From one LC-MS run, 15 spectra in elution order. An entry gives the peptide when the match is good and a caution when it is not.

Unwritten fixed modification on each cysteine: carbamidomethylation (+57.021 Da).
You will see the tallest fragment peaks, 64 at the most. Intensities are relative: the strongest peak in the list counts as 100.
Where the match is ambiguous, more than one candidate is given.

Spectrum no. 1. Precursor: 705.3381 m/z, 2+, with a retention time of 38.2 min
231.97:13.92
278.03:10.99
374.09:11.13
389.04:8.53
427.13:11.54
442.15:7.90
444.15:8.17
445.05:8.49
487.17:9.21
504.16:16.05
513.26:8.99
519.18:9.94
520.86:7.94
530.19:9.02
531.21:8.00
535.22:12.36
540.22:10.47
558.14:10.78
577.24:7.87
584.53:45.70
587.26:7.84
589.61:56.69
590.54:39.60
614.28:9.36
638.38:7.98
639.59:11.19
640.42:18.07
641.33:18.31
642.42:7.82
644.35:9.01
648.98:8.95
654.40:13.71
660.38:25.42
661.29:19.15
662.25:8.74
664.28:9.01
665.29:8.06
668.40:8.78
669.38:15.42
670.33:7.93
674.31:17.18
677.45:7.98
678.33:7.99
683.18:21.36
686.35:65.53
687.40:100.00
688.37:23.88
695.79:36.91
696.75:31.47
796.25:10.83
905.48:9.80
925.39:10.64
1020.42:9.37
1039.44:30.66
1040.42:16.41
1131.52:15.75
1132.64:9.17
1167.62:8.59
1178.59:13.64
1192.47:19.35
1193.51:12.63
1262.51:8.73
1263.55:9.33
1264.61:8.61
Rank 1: LEKNENYWDAK
Match confidence: 99%
Source protein: Oligopeptide transport system substrate-binding protein (HNR31_001697, A0A7W0BXU7)
What each peak is:
584.53 → y9^2
1039.44 → y8
1192.47 → b9
1040.42 → y8 13C
1193.51 → b9 13C
796.25 → y6
925.39 → y7
519.18 → y4
614.28 → b5
1263.55 → b10
664.28 → y5-18
648.98 → y10^2
1264.61 → b10 13C
1167.62 → y9

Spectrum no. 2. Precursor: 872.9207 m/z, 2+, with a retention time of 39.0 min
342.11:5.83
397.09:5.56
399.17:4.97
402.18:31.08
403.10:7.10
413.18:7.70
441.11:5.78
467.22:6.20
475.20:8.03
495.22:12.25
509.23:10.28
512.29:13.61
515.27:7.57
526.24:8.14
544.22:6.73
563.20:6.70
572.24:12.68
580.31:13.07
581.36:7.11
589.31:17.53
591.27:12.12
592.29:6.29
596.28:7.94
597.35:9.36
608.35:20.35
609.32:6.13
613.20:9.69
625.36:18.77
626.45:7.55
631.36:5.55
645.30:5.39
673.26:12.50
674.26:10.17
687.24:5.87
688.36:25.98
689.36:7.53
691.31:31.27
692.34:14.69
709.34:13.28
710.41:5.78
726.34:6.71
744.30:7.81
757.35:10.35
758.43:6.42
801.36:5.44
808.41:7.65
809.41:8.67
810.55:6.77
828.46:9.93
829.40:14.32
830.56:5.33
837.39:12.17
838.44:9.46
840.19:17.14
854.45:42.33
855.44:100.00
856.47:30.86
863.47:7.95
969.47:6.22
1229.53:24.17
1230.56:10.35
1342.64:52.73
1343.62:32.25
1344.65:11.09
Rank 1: GRNPQTGEEMEIPASK selected as M+1
Match confidence: 70%
What each peak is:
1342.64 → b12
1343.62 → b12 13C
402.18 → y4
1229.53 → b11
840.19 → b8
1230.56 → b11 13C
863.47 → p-18^2
596.28 → y11^2
515.27 → y5
403.10 → y4 13C
969.47 → b9
397.09 → a4

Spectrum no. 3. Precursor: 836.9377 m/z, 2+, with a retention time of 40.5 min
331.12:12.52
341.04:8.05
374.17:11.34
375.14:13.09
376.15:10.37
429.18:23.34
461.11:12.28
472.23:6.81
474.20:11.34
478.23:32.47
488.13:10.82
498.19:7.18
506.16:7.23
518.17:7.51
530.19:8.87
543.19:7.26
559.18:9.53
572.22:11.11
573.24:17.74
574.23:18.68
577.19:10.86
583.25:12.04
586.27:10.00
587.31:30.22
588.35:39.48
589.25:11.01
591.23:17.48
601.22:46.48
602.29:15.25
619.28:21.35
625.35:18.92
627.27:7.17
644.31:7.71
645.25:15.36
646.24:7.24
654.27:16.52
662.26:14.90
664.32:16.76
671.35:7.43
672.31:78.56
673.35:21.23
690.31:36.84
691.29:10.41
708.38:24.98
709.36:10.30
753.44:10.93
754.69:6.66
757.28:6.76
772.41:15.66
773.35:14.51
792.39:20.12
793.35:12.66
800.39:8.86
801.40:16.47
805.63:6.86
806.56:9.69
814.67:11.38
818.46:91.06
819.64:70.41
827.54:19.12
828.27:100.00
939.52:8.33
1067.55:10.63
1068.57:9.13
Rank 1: RLLNQQWQSNQTR selected as M+1
Match confidence: 98%
Source protein: 5'-nucleotidase (HNR31_002653, A0A7W0C0T8)
What each peak is:
828.27 → p-17^2
588.35 → y9^2
587.31 → y5-18
827.54 → p-18^2
625.35 → b5
753.44 → b6
1067.55 → b8
1068.57 → b8 13C
939.52 → b7
518.17 → y4

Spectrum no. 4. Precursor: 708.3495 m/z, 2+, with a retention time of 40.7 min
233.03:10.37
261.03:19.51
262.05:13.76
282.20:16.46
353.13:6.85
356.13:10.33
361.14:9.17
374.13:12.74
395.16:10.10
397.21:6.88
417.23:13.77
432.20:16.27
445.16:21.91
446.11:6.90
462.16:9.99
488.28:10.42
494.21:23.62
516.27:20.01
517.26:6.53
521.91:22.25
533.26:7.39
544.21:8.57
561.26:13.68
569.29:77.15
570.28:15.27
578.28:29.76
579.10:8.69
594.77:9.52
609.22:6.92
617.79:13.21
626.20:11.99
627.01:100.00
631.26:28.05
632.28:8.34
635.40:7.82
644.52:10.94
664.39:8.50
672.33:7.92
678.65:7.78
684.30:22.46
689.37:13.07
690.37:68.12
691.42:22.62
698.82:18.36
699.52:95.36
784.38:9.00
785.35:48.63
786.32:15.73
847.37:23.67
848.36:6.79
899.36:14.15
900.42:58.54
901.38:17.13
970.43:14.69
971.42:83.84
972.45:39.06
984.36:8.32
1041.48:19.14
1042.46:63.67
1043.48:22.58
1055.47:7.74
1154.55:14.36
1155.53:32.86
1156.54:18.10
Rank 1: YPLAADTN(deam)HAVSR
Match confidence: 99%
Source protein: Alkyl hydroperoxide reductase subunit AhpC (HNR31_000931, A0A7W0BX40)
What each peak is:
627.01 → y12^2
699.52 → p-18^2
971.42 → y9
569.29 → y5
1042.46 → y10
900.42 → y8
785.35 → y7
972.45 → y9 13C
1155.53 → y11
578.28 → y11^2 or b11^2
631.26 → b6
847.37 → b8
1043.48 → y10 13C
684.30 → y6
521.91 → y10^2
445.16 → b4
516.27 → b5
261.03 → b2
1156.54 → y11 13C
901.38 → y8 13C
432.20 → y4
786.32 → y7 13C
570.28 → y5 13C
1154.55 → b11
417.23 → a4
374.13 → b3
488.28 → a5
233.03 → a2
356.13 → b3-18
361.14 → y3
632.28 → b6 13C
984.36 → b9
1055.47 → b10
446.11 → b4 13C
848.36 → b8 13C
517.26 → b5 13C

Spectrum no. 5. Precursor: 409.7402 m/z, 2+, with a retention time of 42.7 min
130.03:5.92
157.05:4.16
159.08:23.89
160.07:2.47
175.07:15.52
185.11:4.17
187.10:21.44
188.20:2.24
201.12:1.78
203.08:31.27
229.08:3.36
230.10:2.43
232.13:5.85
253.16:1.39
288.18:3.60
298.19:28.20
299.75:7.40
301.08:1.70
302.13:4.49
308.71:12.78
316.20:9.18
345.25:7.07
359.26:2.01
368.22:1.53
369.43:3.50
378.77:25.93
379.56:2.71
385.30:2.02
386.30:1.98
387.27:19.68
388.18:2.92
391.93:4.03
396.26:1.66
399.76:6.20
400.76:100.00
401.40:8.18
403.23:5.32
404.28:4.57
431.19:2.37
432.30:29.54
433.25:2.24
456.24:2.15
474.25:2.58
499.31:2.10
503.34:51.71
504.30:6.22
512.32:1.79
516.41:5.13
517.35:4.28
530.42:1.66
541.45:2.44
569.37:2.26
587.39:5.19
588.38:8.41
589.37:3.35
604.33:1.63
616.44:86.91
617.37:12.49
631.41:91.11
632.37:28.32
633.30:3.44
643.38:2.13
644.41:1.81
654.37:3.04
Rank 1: TTIASLGR
Match confidence: 99%
Source protein: Chaperonin GroEL (groEL, A0A7V9ZA54)
What each peak is:
400.76 → p-18^2
616.44 → y6
503.34 → y5
203.08 → b2
432.30 → y4
298.19 → b3-18
387.27 → b4
175.07 → y1 or a2
308.71 → y6^2
617.37 → y6 13C
316.20 → b3
345.25 → y3
504.30 → y5 13C
232.13 → y2
587.39 → b6
185.11 → b2-18
288.18 → a3
388.18 → b4 13C
474.25 → b5
569.37 → b6-18
433.25 → y4 13C
456.24 → b5-18

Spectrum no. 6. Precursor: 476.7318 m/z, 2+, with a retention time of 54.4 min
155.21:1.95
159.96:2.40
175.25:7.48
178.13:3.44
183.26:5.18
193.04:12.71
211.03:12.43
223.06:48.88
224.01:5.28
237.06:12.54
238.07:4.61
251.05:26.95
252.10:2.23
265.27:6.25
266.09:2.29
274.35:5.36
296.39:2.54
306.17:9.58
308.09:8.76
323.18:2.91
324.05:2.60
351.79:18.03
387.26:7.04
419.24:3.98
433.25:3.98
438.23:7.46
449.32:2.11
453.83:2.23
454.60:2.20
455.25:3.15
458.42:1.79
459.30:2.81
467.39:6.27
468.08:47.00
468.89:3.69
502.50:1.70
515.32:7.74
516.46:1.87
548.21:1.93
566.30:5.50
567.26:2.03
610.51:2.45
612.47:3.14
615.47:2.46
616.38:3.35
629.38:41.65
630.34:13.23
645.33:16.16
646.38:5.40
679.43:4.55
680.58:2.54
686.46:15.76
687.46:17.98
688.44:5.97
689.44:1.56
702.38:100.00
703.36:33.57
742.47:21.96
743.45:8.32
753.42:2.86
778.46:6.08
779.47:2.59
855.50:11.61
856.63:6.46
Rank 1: SYGPELMR
Match confidence: 99%
Source protein: Proline--tRNA ligase (proS, A0A7W0BYY8)
What each peak is:
702.38 → y6
223.06 → a2
468.08 → p-18^2
629.38 → b6-18
703.36 → y6 13C
251.05 → b2
351.79 → y6^2
645.33 → y5
630.34 → b6-18 13C
306.17 → y2
308.09 → b3
175.25 → y1
387.26 → b4-18
778.46 → b7
646.38 → y5 13C
433.25 → y7^2
419.24 → y3
323.18 → y5^2
779.47 → b7 13C

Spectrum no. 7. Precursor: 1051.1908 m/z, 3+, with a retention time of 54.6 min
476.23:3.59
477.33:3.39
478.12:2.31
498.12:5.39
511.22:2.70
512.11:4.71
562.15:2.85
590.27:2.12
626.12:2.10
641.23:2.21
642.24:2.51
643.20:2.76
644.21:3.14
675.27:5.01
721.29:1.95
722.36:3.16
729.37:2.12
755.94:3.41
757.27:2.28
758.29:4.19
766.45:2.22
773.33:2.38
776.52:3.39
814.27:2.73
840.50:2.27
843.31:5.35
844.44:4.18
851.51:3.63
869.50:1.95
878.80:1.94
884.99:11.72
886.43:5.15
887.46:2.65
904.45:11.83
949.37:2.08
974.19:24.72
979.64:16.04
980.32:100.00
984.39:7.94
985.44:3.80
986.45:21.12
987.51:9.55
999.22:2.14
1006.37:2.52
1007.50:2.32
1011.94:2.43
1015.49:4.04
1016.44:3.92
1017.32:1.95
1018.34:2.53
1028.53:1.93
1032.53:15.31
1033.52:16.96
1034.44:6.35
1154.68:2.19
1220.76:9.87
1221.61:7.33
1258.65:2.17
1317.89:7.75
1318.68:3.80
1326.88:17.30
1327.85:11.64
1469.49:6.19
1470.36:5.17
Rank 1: VLPGMPN(deam)GIHHVTGVEHDETGKPSEVAANR selected as M+2
Match confidence: 85%
Source protein: 2-oxoglutarate ferredoxin oxidoreductase subunit alpha (HNR31_003389, A0A7V9Z9W7)
What each peak is:
974.19 → y28-18^3 or y28-17^3
1326.88 → y25^2
884.99 → y25^3
1220.76 → y23^2
1469.49 → y28^2
843.31 → y8
1258.65 → y12
729.37 → y7-17
1028.53 → y10

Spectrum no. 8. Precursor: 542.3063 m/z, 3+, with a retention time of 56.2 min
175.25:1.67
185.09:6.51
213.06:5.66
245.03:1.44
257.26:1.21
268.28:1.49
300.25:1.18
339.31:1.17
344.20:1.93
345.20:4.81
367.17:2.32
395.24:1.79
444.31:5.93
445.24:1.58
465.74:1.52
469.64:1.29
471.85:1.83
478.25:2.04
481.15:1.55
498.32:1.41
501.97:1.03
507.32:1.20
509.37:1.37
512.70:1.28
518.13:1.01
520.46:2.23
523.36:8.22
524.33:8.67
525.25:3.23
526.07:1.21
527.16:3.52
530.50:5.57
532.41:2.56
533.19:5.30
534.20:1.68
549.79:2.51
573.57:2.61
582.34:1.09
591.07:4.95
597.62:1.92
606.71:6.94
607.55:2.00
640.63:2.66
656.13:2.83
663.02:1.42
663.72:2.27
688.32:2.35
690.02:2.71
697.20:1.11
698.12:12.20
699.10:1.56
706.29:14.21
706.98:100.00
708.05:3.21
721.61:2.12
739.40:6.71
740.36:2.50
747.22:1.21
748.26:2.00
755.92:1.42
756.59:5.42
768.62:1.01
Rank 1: IVSINPANKN(deam)EVIGR
Match confidence: 65%
Also possible: IVSINPAN(deam)KNEVIGR, 30%
Too few site-determining ions to place the modification firmly.
Source protein: 1-pyrroline-5-carboxylate dehydrogenase (rocA, A0A7V9ZA40)
What each peak is for the leading candidate:
706.98 → y13^2
606.71 → y11^2
185.09 → a2
444.31 → y4
213.06 → b2
756.59 → y14^2
345.20 → y3
549.79 → y10^2
688.32 → y6
445.24 → y4 13C

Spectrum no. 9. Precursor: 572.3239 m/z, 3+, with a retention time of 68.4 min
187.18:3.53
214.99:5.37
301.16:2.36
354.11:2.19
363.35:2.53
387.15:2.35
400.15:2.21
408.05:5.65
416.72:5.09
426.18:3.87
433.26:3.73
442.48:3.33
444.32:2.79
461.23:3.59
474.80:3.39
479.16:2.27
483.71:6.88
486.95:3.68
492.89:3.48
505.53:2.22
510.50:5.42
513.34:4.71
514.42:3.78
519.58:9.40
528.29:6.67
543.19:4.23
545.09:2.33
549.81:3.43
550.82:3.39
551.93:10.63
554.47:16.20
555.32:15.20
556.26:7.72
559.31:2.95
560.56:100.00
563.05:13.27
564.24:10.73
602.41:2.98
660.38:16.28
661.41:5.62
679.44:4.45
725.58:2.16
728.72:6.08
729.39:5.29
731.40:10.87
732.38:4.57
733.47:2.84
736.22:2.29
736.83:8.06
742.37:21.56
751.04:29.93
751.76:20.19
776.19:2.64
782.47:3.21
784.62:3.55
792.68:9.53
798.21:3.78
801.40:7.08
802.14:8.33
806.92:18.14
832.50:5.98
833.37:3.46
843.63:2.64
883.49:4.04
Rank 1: LTGKLPN(deam)GTTATDLALK
Match confidence: 95%
Source protein: Aconitate hydratase (HNR31_003237, A0A7V9Z9G2)
What each peak is:
751.04 → y15^2
742.37 → y15-17^2 or y15-18^2
660.38 → y6
731.40 → y7
792.68 → y16-18^2
832.50 → y8
661.41 → y6 13C
214.99 → b2
513.34 → b5
732.38 → y7 13C
883.49 → b9
187.18 → a2
833.37 → y8 13C
782.47 → b8
559.31 → y5
444.32 → y4
400.15 → b4

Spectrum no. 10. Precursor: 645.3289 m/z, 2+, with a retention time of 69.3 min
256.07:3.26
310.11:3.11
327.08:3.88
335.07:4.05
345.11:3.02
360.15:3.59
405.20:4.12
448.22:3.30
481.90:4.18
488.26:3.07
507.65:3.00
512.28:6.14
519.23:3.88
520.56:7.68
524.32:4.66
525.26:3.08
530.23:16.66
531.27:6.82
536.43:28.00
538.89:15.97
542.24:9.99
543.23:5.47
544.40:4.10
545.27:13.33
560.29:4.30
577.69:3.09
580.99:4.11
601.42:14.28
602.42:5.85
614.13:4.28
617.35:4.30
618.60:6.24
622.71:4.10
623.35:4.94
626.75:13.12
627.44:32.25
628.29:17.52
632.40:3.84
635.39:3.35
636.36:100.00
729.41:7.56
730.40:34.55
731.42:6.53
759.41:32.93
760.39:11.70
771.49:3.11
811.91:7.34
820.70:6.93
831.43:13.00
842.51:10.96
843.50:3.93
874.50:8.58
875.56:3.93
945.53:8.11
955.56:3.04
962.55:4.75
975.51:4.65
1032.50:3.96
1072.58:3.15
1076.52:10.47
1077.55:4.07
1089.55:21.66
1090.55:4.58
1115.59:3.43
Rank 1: SIGSNTPIN(deam)MVR
Match confidence: 55%
What each peak is:
636.36 → p-18^2
730.40 → y6
536.43 → y10-18^2
1089.55 → y10
545.27 → y10^2
831.43 → y7
542.24 → b6-18
945.53 → y8
731.42 → y6 13C
1090.55 → y10 13C
560.29 → b6
405.20 → y3
1032.50 → y9
327.08 → b4-18
1115.59 → b11
1072.58 → y10-17
345.11 → b4

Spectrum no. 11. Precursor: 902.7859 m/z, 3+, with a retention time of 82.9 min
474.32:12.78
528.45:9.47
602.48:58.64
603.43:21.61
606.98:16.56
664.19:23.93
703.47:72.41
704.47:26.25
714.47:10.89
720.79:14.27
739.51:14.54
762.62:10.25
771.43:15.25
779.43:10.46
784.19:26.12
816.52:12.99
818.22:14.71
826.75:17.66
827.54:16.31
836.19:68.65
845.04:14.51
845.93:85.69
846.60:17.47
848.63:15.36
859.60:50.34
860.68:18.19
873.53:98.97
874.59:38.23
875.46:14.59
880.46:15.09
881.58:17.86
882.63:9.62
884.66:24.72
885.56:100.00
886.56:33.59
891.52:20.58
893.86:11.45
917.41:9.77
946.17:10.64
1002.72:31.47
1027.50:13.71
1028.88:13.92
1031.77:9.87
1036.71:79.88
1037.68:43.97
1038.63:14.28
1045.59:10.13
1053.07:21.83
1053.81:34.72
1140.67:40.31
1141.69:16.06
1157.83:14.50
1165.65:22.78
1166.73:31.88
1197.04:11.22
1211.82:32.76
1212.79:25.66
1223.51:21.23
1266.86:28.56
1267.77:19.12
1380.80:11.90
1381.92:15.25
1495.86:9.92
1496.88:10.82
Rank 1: AKDFDHALEIAN(deam)NTEYGLTGAVISR
Match confidence: 65%
Also possible: AKDFDHALEIANN(deam)TEYGLTGAVISR, 25%
Too few site-determining ions to place the modification firmly.
Source protein: 1-pyrroline-5-carboxylate dehydrogenase (rocA, A0A7V9ZA40)
What each peak is for the leading candidate:
873.53 → y9
1036.71 → y10
703.47 → y7
836.19 → b15^2
602.48 → y6
1037.68 → y10 13C
1140.67 → b10
874.59 → y9 13C
1211.82 → b11
1166.73 → b22^2
1002.72 → b18^2
1266.86 → b24^2 or y12
704.47 → y7 13C
784.19 → y15^2
1212.79 → b11 13C
664.19 → b12^2
1165.65 → y11
1053.07 → b19^2
603.43 → y6 13C
1223.51 → b23^2
1141.69 → b10 13C
771.43 → b14^2
880.46 → b8-18
1157.83 → b22-18^2
1027.50 → b9
816.52 → y8
474.32 → y4
1380.80 → y13
714.47 → b6
1496.88 → y14 13C
946.17 → b17^2
762.62 → b14-18^2
1495.86 → y14
917.41 → b16^2
528.45 → y5-17

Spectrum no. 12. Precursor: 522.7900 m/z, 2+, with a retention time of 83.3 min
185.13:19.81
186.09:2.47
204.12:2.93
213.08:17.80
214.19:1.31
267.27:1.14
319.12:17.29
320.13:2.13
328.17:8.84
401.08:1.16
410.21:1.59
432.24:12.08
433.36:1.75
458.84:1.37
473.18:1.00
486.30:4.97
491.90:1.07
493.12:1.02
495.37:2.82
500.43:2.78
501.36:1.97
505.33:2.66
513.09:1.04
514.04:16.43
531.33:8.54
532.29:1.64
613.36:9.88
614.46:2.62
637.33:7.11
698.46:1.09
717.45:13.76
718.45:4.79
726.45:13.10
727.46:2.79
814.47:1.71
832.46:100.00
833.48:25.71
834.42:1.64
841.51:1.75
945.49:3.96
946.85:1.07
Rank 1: VIDWVLN(deam)GK
Match confidence: 99%
Source protein: Nucleotidyltransferase-like domain-containing protein (HNR31_003364, A0A7W0BZ98)
What each peak is:
832.46 → y7
833.48 → y7 13C
185.13 → a2
213.08 → b2
319.12 → y3
514.04 → p-18^2
717.45 → y6
726.45 → b6
432.24 → y4
613.36 → b5
328.17 → b3
531.33 → y5
486.30 → a4
718.45 → y6 13C
945.49 → y8
204.12 → y2
727.46 → b6 13C
614.46 → b5 13C
433.36 → y4 13C
532.29 → y5 13C

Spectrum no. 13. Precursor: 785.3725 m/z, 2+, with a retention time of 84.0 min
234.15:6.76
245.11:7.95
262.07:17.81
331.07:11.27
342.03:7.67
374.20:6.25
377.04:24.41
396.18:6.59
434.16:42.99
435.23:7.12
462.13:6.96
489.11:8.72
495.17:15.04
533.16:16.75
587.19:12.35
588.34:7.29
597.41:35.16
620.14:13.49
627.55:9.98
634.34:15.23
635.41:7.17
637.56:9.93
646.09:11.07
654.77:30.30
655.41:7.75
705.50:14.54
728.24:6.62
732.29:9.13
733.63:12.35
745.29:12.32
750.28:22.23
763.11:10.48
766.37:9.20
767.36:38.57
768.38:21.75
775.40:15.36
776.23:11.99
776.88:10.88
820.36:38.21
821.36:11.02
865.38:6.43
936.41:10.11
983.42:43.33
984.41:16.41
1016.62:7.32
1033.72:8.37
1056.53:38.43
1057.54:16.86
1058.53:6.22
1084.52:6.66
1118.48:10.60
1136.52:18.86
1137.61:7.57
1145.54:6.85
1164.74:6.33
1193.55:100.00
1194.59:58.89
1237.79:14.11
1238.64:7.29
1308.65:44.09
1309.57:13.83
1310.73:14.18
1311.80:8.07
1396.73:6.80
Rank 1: NFDPIYDATVMQR
Match confidence: 99%
Source protein: Glutamyl-tRNA(Gln) amidotransferase subunit A (gatA, A0A7V9ZA08)
What each peak is:
1193.55 → y10
1194.59 → y10 13C
1308.65 → y11
983.42 → y8
434.16 → y3
820.36 → y7
597.41 → y10^2
654.77 → y11^2
377.04 → b3
750.28 → b6
1136.52 → b10
262.07 → b2
533.16 → y4
984.41 → y8 13C
634.34 → y5
1309.57 → y11 13C
587.19 → b5
821.36 → y7 13C
1118.48 → b10-18
936.41 → b8
732.29 → b6-18
245.11 → b2-17
1137.61 → b10 13C
635.41 → y5 13C
435.23 → y3 13C
234.15 → a2
728.24 → y12^2
865.38 → b7

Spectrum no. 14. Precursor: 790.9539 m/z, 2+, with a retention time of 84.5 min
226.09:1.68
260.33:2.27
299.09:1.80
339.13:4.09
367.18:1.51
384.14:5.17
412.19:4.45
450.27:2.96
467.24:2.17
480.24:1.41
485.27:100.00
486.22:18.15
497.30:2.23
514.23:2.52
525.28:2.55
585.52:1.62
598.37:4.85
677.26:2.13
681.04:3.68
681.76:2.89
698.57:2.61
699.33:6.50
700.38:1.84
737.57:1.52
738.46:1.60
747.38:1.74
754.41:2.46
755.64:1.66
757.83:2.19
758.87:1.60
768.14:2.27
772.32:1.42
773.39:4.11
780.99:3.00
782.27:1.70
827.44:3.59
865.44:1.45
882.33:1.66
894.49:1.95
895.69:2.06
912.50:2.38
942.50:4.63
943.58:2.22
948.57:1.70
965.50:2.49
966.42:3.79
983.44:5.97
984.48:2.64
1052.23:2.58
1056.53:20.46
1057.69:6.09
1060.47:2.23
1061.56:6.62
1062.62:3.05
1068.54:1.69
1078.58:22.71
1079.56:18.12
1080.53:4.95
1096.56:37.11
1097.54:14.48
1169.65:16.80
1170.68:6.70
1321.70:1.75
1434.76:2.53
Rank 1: ALGGIINDQTIPQLK
Match confidence: 99%
Source protein: Leucine dehydrogenase (HNR31_000140, A0A7V9Z3N7)
What each peak is:
485.27 → y4
1096.56 → b11
1078.58 → b11-18
1056.53 → y9
486.22 → y4 13C
1169.65 → y10
1097.54 → b11 13C
1170.68 → y10 13C
699.33 → y6
1057.69 → y9 13C
983.44 → b10
384.14 → a5
598.37 → y5
942.50 → y8
412.19 → b5
966.42 → b10-17
827.44 → y7
984.48 → b10 13C
525.28 → b6
1434.76 → b14
965.50 → b10-18
754.41 → b8
497.30 → a6
943.58 → y8 13C
467.24 → y4-18
700.38 → y6 13C
299.09 → b4
865.44 → b9-17

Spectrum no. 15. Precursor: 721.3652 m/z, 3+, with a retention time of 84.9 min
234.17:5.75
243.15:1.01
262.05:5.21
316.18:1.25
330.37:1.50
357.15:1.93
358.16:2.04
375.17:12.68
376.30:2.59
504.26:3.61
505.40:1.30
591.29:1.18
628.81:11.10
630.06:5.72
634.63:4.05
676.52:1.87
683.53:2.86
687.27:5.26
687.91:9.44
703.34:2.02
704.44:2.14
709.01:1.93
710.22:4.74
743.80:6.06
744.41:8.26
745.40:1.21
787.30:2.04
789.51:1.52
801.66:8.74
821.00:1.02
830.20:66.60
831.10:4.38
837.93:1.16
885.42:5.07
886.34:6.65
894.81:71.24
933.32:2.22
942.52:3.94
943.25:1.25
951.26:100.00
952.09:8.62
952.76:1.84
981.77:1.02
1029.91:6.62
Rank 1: NFLEGDLN(deam)GGYYVKPTVFK
Match confidence: 90%
Source protein: Putative aldehyde dehydrogenase AldA (HNR31_001308, A0A7W0BY09)
What each peak is:
951.26 → y17^2
894.81 → y16^2
830.20 → y15^2
375.17 → b3
628.81 → y17-17^3 or y17-18^3
801.66 → y14^2
886.34 → b8-18
743.80 → y13^2
234.17 → a2
630.06 → y11^2
687.27 → y12^2
262.05 → b2
634.63 → y17^3
504.26 → b4
683.53 → y18^3
376.30 → b3 13C
358.16 → b3-17
505.40 → b4 13C

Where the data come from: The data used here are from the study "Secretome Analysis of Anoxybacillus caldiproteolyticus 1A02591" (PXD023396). Sample: Thermaerobacillus caldiproteolyticus. The sample: strain: 1A02591; material: culture supernatant (secretome); medium: casein medium (0.3% casein, 0.2% yeast extract, artificial seawater, pH 7.5); time: 12 h growth at 55°C; extract: TCA/acetone precipitated proteins, trypsin digest; genome: JAEILW000000000. The proteins had been digested by trypsin. MS instrument: LTQ Orbitrap Elite | fragmentation: CID. MS2 resolution: low (0.5 m/z tolerance).